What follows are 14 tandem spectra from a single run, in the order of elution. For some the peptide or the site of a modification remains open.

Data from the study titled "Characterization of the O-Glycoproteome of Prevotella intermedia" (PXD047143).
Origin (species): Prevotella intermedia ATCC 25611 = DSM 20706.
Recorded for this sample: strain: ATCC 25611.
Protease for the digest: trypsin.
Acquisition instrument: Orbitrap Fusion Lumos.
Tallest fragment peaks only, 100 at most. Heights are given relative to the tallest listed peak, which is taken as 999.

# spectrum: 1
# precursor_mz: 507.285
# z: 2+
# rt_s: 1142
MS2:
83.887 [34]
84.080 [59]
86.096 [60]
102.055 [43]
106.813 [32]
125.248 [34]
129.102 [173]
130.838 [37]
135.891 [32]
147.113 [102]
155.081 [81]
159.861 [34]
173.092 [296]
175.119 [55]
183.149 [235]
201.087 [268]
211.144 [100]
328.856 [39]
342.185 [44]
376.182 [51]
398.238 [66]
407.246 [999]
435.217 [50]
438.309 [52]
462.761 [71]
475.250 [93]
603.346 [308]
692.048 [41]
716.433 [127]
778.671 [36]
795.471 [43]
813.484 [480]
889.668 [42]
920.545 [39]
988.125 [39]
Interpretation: AEPIKVNDK (99%)
Calculated mass: 1012.5553 Da; Cleavages seen: 6 of 8; Order not shown by the fragments: A1-E2, N7-D8
Fragment ions:
Imm-K-17 84.080
Imm-L/I 86.096
Imm-E 102.055
y1-18 129.102
y1 147.113
a2 173.092
internal PI-28 183.149
b2 201.087
internal PI 211.144
y3 376.182
y7-18^2 398.238
y7^2 407.246
internal PIKV 438.309
y8-18^2 462.761
y4 475.250
y5 603.346
y6 716.433
y7-18 795.471
y7 813.484

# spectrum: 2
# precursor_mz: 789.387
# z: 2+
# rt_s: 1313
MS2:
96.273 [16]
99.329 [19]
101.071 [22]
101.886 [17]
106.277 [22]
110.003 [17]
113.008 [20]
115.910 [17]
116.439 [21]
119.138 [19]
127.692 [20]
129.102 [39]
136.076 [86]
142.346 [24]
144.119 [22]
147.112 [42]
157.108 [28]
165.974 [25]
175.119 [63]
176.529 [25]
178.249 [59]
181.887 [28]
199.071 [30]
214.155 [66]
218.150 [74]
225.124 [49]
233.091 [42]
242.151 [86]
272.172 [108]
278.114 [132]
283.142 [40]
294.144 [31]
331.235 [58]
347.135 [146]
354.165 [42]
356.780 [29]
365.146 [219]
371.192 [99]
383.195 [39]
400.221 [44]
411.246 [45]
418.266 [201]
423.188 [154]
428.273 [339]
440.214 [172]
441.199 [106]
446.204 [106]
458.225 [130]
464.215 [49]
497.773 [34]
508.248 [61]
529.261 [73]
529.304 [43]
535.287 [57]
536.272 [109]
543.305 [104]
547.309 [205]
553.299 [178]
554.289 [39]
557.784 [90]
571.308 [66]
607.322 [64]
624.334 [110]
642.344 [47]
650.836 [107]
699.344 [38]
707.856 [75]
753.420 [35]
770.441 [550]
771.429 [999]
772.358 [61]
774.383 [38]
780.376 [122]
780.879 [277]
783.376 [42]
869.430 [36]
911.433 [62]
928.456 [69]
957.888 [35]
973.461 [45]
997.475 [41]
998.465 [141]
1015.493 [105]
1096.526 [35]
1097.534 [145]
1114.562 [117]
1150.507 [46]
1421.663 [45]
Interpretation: YNSVVSGAQQ(+0.98)DRPR (70%); or YNSVVSGAQ(+0.98)QDRPR (25%)
Fragment ions under the best match:
Imm-Q 101.071
Imm-Y 136.076
y1-18 157.108
y1 175.119
y2 272.172
b2 278.114
b3-18 347.135
b3 365.146
internal NSVV 400.221
y3-17 411.246
y3 428.273
b4-18 446.204
b4 464.215
y9^2 508.248
y4 543.305
y10^2 557.784
y11^2 607.322
y12^2 650.836
y13-17^2 699.344
y13^2 707.856
p-18^2 780.376
p-17^2 780.879
y6-17 783.376
y8-17 911.433
y8 928.456
y9-18 997.475
y9-17 998.465
y9 1015.493
y10-17 1097.534
y10 1114.562
b11 1150.507

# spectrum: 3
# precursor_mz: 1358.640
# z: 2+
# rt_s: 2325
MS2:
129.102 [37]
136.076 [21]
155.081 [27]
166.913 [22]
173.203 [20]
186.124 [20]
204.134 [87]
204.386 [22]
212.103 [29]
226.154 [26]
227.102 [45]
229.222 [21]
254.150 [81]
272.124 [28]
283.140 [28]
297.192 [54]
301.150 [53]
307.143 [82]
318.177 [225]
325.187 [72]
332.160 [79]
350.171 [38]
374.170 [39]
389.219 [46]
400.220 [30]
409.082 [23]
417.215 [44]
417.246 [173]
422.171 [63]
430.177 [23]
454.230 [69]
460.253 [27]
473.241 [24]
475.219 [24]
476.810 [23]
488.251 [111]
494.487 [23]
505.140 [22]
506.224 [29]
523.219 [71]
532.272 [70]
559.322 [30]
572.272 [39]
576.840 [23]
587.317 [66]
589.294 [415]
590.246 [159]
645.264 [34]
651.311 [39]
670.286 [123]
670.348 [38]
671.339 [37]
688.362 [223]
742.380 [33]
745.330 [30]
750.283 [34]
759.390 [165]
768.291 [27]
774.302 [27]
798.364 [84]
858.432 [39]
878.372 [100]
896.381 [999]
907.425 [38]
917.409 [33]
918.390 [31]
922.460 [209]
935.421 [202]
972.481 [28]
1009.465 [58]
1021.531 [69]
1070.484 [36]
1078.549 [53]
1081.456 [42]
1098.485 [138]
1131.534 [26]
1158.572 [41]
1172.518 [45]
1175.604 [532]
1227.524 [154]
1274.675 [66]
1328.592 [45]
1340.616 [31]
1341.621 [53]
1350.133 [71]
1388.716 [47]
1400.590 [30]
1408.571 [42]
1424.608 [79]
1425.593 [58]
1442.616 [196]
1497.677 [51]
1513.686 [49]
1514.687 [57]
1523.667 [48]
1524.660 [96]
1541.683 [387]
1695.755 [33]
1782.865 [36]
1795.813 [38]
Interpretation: (+26.02)-QGIETNEHYETNVPGVYAVGDVNGK (90%)
Calculated mass: 2715.2776 Da; Cleavages seen: 20 of 24; Order not shown by the fragments: T5-E7, Y17-A18, G24-K25
Fragment ions:
y1-18 129.102
Imm-Y 136.076
b1 155.081
y2-18 186.124
y2 204.134
b2 212.103
internal VPG 254.150
internal VGD 272.124
a3 297.192
y3-17 301.150
y3 318.177
b3 325.187
y4-17 400.220
internal PGVY 417.215
y4 417.246
b4 454.230
internal PGVYA 488.251
y5 532.272
y6-17 572.272
internal PGVYAV 587.317
y6 589.294
b6-18 651.311
y7-18 670.348
y7-17 671.339
y7 688.362
b7 798.364
a8 907.425
b8-18 917.409
b8-17 918.390
y9 922.460
b8 935.421
y10 1021.531
a9 1070.484
y11 1078.549
b9-17 1081.456
b9 1098.485
y12-17 1158.572
y12 1175.604
b10 1227.524
y13 1274.675
p-17^2 1350.133
y14 1388.716
b12-18 1424.608
b12-17 1425.593
b12 1442.616
a13 1513.686
a13 13C 1514.687
b13-18 1523.667
b13-17 1524.660
b13 1541.683
b15 1695.755

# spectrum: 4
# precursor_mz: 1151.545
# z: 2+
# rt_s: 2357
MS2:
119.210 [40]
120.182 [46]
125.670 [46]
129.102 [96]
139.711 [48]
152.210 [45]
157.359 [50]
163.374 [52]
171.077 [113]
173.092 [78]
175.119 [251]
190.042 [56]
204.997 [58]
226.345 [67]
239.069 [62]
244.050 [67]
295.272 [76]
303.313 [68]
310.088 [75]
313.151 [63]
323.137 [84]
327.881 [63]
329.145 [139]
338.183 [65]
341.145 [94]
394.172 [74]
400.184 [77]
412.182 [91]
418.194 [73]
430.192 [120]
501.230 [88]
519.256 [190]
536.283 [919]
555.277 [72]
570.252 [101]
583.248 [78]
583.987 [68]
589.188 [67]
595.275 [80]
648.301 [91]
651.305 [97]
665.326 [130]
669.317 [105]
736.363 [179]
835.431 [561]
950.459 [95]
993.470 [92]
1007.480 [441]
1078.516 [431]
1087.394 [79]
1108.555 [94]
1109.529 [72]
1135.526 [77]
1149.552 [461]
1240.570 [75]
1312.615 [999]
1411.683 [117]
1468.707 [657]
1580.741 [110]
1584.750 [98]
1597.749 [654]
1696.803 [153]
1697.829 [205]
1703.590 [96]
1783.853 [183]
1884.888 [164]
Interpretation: no peptide assigned

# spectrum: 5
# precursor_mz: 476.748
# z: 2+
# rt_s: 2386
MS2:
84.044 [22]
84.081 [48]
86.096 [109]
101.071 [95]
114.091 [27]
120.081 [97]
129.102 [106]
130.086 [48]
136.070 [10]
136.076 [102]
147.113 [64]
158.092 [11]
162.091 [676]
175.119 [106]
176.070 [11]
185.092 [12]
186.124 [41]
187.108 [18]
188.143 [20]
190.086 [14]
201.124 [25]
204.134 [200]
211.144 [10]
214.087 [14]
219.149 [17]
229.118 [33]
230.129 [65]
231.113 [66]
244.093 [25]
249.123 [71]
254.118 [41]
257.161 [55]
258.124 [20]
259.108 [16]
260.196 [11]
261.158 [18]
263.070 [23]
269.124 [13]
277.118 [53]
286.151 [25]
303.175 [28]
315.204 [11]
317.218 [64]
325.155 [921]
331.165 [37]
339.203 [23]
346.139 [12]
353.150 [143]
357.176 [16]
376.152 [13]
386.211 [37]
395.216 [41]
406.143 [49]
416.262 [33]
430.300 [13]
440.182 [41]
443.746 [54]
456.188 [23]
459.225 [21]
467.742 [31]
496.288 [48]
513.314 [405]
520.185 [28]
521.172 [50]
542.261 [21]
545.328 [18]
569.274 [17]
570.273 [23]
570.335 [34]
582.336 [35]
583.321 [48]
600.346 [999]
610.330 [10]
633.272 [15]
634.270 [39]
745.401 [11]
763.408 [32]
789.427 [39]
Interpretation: (+26.02)-YYSPLQR (85%)
Calculated mass: 951.4814 Da; Cleavages seen: 6 of 6; Order not shown by the fragments: none
Fragment ions:
Imm-Q-17 84.044
Imm-L/I 86.096
Imm-Q 101.071
Imm-Y 136.076
y1-17 158.092
a1 162.091
y1 175.119
internal SP 185.092
b1 190.086
internal PL 211.144
y4^2 257.161
y2-17 286.151
y2 303.175
a2 325.155
internal PLQ 339.203
b2 353.150
y3 416.262
b3 440.182
p-18^2 467.742
y4-17 496.288
y4 513.314
y5-18 582.336
y5-17 583.321
y5 600.346
y6-18 745.401
y6 763.408

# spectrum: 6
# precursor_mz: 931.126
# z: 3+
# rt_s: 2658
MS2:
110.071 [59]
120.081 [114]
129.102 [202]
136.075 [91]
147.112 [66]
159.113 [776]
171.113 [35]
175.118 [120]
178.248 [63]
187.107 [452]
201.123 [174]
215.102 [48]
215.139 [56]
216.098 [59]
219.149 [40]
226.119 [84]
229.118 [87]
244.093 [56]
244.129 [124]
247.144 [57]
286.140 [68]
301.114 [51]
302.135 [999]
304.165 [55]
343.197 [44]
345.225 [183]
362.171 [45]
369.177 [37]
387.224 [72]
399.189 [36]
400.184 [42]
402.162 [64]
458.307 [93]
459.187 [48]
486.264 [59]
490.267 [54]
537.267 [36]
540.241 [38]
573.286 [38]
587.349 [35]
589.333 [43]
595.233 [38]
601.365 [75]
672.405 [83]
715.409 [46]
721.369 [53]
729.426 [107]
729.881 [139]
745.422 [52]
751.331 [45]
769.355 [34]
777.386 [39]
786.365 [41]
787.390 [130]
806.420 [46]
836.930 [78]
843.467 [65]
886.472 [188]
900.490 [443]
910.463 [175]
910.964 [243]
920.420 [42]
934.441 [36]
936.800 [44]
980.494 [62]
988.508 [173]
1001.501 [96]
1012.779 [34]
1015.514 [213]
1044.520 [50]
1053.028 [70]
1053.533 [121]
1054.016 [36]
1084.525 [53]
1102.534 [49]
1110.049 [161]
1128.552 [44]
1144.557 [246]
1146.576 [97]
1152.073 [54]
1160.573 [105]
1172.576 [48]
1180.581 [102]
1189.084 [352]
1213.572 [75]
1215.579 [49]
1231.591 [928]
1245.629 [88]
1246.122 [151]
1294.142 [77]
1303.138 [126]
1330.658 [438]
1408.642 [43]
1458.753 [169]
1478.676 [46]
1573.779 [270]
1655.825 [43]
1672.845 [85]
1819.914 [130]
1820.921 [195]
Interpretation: SVDLGTNEGVFVDKVSEDGNGAE(+14.02)IGLR (90%)
Calculated mass: 2790.3672 Da; Cleavages seen: 23 of 26; Order not shown by the fragments: S1-V2, G9-V10, G25-L26
Fragment ions:
Imm-F 120.081
a2 159.113
internal LG 171.113
y1 175.118
b2 187.107
internal DL-28 201.123
internal VD 215.102
internal TN 216.098
internal VF-28 219.149
internal DL 229.118
internal NE 244.093
internal DK 244.129
internal VF 247.144
internal DLG 286.140
internal NEG 301.114
b3 302.135
internal GVF 304.165
internal VDK 343.197
y3 345.225
internal FVD 362.171
internal NEGV 400.184
internal GTNE 402.162
y4 458.307
internal FVDK 490.267
b6 573.286
y5 601.365
y6 672.405
y14-17^2 721.369
y7 729.426
y14^2 729.881
y15^2 787.390
y16^2 836.930
y8 843.467
y9 900.490
y17^2 910.463
y17^2 13C 910.964
y19^2 988.508
y10 1015.514
y20-17^2 1044.520
y20^2 1053.028
y20^2 13C 1053.533
y21^2 1110.049
y11 1144.557
y22^2 1160.573
y23^2 1189.084
y12-18 1213.572
y12 1231.591
y24^2 1245.629
y24^2 13C 1246.122
y25-18^2 1294.142
y25^2 1303.138
y13 1330.658
y14 1458.753
y15 1573.779
y16-17 1655.825
y16 1672.845
y17 1819.914
y17 13C 1820.921

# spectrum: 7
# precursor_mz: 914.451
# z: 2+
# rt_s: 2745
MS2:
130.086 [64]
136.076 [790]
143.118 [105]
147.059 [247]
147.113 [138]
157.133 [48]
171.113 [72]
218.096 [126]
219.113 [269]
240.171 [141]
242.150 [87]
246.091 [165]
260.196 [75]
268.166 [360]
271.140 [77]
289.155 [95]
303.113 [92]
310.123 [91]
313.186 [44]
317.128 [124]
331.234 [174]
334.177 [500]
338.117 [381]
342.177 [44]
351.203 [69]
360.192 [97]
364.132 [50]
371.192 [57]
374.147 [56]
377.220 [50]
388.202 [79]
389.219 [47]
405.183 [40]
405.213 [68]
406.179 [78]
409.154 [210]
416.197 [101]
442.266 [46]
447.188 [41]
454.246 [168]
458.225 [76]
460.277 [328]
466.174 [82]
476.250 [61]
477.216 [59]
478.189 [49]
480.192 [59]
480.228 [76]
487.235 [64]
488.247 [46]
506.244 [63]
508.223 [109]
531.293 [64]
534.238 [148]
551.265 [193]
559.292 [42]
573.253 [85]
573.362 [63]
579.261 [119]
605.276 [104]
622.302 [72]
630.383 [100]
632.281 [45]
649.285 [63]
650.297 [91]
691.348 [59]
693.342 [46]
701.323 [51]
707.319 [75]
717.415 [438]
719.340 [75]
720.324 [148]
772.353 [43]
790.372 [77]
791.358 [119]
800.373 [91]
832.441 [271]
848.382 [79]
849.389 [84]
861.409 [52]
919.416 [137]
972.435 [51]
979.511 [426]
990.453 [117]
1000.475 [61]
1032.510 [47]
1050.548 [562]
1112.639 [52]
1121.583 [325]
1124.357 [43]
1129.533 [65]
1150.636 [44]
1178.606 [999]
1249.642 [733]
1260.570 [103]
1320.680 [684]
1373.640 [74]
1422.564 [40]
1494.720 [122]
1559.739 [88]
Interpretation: no confident match

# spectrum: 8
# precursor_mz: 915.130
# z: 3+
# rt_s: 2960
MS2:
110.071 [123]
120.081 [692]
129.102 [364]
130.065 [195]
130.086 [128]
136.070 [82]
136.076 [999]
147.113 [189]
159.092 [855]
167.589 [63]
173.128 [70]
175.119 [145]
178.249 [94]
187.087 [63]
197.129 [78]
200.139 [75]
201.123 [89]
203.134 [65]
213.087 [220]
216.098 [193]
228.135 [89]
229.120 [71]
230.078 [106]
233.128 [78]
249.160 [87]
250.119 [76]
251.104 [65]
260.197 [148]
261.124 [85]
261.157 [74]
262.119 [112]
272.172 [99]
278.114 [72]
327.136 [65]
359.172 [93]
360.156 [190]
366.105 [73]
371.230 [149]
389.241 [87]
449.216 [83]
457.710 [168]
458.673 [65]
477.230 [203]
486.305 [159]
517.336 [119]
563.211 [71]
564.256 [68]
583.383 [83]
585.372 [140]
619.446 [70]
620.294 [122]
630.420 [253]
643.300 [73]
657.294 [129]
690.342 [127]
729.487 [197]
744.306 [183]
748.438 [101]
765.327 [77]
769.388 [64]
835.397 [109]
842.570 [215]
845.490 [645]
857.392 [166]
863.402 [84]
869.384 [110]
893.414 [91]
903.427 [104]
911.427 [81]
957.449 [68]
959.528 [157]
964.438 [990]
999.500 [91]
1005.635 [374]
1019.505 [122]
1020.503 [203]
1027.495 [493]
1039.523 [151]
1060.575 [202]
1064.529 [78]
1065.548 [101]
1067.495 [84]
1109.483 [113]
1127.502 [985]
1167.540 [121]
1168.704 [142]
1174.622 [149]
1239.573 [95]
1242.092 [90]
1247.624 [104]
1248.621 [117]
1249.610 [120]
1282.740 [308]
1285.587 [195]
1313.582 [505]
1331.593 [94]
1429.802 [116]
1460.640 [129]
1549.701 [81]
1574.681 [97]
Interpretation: EYRPTTTDYWFNYYLVLKEIK via the M+1 peak (99%)
Calculated mass: 2741.3741 Da; Cleavages seen: 14 of 20; Order not shown by the fragments: E1-R3, P4-D8
Fragment ions:
Imm-F 120.081
y1-18 129.102
y1-17 130.086
Imm-Y 136.076
y1 147.113
Imm-W 159.092
internal NY-28 250.119
y2 260.197
internal FN 262.119
internal NY 278.114
internal YY 327.136
y3-18 371.230
y3 389.241
b3 449.216
y4 517.336
b9^2 564.256
y5 630.420
b10^2 657.294
y6 729.487
y7 842.570
b13^2 869.384
b8 964.438
y8 1005.635
y16-18^2 1039.523
b9-18 1109.483
b9 1127.502
y9 1168.704
b19^2 1242.092
y10 1282.740
a10 1285.587
b10 1313.582
y11 1429.802
b11 1460.640
b12 1574.681

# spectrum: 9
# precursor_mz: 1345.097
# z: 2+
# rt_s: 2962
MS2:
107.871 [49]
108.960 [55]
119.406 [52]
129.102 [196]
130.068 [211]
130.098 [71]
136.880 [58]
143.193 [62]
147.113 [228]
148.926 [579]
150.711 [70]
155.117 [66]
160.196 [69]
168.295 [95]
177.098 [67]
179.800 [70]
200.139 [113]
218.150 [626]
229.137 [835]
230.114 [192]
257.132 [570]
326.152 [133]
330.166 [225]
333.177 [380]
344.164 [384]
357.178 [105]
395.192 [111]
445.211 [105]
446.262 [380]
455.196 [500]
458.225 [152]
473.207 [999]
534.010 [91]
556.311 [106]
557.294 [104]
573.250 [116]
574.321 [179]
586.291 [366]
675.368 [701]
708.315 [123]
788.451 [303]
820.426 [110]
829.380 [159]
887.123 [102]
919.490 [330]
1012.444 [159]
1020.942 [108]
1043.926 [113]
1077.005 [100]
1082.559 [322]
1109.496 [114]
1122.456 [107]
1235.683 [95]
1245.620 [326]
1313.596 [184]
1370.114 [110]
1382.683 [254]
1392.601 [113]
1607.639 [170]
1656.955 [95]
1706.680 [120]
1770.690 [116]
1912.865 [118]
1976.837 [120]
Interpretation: (+26.02)-VMSELQDM(+15.99)DESHYYMITQLDAK (90%)
Calculated mass: 2688.1757 Da; Cleavages seen: 16 of 21; Order not shown by the fragments: V1-M2, Q6-D7, M8-S11
Fragment ions:
y1-18 129.102
y1 147.113
y2-18 200.139
y2 218.150
a2 229.137
internal TQ 230.114
b2 257.132
b3-18 326.152
internal SEL 330.166
y3 333.177
b3 344.164
internal LQD 357.178
a4 445.211
y4 446.262
b4-18 455.196
internal SELQ 458.225
b4 473.207
y5-18 556.311
y5-17 557.294
y5 574.321
b5 586.291
y6 675.368
y7 788.451
b7 829.380
y8 919.490
y9 1082.559
y10 1245.620
y11 1382.683
b13 1607.639
b14 1770.690

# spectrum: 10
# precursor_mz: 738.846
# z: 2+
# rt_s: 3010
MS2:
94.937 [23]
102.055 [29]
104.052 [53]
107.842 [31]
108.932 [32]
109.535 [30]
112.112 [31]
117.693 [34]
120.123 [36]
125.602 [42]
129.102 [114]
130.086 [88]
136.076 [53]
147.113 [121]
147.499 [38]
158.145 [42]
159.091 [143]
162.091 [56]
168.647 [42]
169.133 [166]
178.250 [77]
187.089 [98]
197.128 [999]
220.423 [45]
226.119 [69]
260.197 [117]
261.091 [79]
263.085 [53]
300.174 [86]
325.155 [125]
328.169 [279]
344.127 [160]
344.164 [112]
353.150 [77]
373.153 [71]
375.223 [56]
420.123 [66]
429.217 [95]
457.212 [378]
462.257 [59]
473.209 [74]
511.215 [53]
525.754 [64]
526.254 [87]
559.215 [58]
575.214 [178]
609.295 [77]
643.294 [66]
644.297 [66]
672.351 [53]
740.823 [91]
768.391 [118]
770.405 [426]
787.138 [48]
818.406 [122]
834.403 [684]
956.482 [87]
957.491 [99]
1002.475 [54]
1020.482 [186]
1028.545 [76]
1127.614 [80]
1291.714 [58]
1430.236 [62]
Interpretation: (+26.02)-LGMEWPQM(+15.99)SDLK (90%)
Calculated mass: 1475.6789 Da; Cleavages seen: 9 of 11; Order not shown by the fragments: L1-G2, P6-Q7
Fragment ions:
Imm-E 102.055
Imm-M 104.052
a1 112.112
y1-18 129.102
y1-17 130.086
y1 147.113
Imm-W 159.091
a2 169.133
b2 197.128
internal PQ 226.119
y2 260.197
internal ME 261.091
a3 300.174
b3 328.169
internal PQM(+15.99) 373.153
y3 375.223
a4 429.217
b4 457.212
y4 462.257
internal PQM(+15.99)SD 575.214
y5 609.295
b5 643.294
y7-64 770.405
y7 834.403
y8-64 956.482
y8-64 13C 957.491
y8-18 1002.475
y8 1020.482

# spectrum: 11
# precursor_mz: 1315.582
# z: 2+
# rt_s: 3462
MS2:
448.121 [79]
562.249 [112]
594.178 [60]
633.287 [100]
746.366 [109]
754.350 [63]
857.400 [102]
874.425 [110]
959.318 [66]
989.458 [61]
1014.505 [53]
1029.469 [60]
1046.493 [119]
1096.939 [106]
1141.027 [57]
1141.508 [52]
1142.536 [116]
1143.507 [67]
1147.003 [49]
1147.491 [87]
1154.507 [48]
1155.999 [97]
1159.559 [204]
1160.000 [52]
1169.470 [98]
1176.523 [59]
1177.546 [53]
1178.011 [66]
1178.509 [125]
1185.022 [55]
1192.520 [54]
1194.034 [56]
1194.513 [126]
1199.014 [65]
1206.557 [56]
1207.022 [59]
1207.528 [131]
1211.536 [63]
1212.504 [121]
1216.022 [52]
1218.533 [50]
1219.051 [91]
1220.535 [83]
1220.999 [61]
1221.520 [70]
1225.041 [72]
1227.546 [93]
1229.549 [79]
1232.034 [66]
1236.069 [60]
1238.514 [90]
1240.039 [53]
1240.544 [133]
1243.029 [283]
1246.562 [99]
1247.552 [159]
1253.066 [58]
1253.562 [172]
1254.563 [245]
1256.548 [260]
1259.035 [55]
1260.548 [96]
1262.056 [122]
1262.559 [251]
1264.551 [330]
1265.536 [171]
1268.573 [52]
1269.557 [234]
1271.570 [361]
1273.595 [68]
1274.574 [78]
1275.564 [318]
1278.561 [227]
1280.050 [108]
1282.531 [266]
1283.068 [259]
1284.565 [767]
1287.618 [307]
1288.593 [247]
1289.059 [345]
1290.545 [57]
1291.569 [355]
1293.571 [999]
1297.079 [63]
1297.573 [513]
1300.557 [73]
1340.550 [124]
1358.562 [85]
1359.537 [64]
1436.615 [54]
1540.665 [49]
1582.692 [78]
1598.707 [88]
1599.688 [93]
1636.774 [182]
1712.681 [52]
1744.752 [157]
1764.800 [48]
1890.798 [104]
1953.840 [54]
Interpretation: AQNYAEAANLLQSTLDQLAGNDEK and an iron(III) ion in place of three protons (+52.911 Da), position not fixed by the fragments (40%)
Fragment ions:
y5 562.249
y6 633.287
y7 746.366
y8-17 857.400
y8 874.425
b10-17 1029.469
b10 1046.493
b11-17 1142.536
b11 1159.559
y22-18^2 1207.022
y22-17^2 1207.528
y22^2 1216.022
y23-17^2 1271.570
y23^2 1280.050
b12 1287.618
y18 1953.840

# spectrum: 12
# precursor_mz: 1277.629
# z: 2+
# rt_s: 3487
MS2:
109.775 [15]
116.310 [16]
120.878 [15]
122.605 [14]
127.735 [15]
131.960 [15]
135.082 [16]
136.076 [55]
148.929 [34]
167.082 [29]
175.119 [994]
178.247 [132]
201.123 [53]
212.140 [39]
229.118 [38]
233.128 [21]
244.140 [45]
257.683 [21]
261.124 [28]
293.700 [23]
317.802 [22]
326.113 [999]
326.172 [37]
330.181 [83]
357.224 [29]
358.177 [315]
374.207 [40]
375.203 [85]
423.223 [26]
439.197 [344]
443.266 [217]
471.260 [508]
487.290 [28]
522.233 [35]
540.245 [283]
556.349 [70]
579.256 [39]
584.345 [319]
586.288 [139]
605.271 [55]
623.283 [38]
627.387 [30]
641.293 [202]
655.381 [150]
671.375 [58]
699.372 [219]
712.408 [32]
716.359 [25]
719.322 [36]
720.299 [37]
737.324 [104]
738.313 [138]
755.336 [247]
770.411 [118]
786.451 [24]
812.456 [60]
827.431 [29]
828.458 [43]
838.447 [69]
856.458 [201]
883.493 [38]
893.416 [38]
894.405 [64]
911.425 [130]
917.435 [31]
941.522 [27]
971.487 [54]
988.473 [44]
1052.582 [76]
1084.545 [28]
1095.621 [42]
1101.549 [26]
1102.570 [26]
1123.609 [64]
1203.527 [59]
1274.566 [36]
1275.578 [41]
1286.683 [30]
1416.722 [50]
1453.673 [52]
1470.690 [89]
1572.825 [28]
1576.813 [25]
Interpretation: DIPPYIIAGGSPVAYEGVNTTIC(+47.98)R (90%)
Calculated mass: 2553.2421 Da; Cleavages seen: 17 of 23; Order not shown by the fragments: D1-I2, G9-S11, P12-V13, Y15-E16, G17-V18
Fragment ions:
Imm-Y 136.076
y1 175.119
a2 201.123
b2 229.118
internal PY-28 233.128
internal PY 261.124
y2 326.113
b3 326.172
internal PPY 358.177
internal PYI 374.207
b4 423.223
y3 439.197
internal IPPY 471.260
internal PYII 487.290
y4-18 522.233
y4 540.245
internal PPYII 584.345
b5 586.288
y5-18 623.283
y5 641.293
internal PPYIIA 655.381
a6 671.375
b6 699.372
y6-18 737.324
y6-17 738.313
y6 755.336
b7 812.456
b8 883.493
y8-18 893.416
y8-17 894.405
y8 911.425
y10 1203.527
y11 1274.566
y11 13C 1275.578
y13-17 1453.673
y13 1470.690

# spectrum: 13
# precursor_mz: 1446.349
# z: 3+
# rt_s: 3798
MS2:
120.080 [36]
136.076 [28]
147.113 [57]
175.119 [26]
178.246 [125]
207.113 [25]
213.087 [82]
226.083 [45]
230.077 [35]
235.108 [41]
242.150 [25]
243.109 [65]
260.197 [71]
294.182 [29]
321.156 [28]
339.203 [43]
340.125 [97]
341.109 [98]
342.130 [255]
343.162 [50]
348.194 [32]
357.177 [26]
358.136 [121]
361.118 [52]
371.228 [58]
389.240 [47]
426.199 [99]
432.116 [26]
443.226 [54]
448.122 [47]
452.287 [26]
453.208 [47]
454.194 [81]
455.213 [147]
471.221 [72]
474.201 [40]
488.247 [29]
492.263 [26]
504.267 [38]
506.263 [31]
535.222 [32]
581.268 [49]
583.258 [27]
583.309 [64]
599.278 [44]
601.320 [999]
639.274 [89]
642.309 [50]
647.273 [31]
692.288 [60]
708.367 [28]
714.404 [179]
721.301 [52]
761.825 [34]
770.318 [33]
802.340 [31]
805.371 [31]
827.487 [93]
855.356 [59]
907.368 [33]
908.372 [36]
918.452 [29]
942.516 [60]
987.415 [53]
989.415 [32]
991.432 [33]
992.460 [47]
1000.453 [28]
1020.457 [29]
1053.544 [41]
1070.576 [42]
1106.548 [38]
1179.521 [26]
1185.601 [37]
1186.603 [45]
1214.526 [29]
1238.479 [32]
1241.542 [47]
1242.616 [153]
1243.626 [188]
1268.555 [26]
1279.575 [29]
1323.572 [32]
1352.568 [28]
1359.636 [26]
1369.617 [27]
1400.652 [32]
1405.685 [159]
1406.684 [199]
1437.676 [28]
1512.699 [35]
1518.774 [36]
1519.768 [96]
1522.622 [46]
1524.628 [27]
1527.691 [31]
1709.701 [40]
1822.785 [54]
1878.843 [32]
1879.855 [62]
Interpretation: QNDIQGYGEPEHGNWITGISFIDNMLYGDQDLLPDELK via the M+2 peak (90%)
Calculated mass: 4334.0114 Da; Cleavages seen: 17 of 37; Order not shown by the fragments: Q1-N2, G6-M25
Fragment ions:
Imm-F 120.080
Imm-Y 136.076
y1 147.113
internal SF-28 207.113
internal PD 213.087
b2-17 226.083
internal ND 230.077
internal SF 235.108
internal IQ 242.150
b2 243.109
y2 260.197
b3-18 340.125
b3-17 341.109
internal PDE 342.130
internal NDI 343.162
internal ISF 348.194
internal DIQ 357.177
b3 358.136
internal DNM 361.118
y3-18 371.228
y3 389.240
a4 443.226
b4-18 453.208
b4-17 454.194
internal LPDE 455.213
b4 471.221
internal IDNM 474.201
y4 504.267
internal PEHGN 535.222
b5-18 581.268
y5-18 583.309
b5 599.278
y5 601.320
b6-17 639.274
y6 714.404
internal PEHGNW 721.301
b7-17 802.340
y7 827.487
y8 942.516
b9-18 987.415
y9-17 1053.544
y9 1070.576
y10 1185.601
y10 13C 1186.603
y11 1242.616
y11 13C 1243.626
y12 1405.685
y12 13C 1406.684
y13 1518.774
y13 13C 1519.768
b14-17 1522.622

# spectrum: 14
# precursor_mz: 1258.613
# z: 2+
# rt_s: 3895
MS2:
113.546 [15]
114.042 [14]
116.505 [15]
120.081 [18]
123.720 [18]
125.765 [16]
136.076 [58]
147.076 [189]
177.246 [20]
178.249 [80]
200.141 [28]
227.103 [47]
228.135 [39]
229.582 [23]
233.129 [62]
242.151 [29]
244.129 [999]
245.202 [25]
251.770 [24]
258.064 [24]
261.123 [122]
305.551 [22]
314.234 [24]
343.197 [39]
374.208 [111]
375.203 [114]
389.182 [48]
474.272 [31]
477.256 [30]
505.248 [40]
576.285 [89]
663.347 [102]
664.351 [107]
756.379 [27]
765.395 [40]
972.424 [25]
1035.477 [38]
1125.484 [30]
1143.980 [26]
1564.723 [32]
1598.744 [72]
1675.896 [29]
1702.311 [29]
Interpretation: LNFVYADETFNGNIPYLMAVPQ (90%)
Calculated mass: 2515.2093 Da; Cleavages seen: 7 of 21; Order not shown by the fragments: L1-N2, Y5-I14, P15-A19
Fragment ions:
Imm-F 120.081
Imm-Y 136.076
y1 147.076
a2 200.141
y2-17 227.103
b2 228.135
internal PY-28 233.129
y2 244.129
internal PY 261.123
y3 343.197
internal IPY 374.208
b3 375.203
b4 474.272
internal PYLM 505.248
internal PYLMA 576.285
b9-18 1035.477
b14 1598.744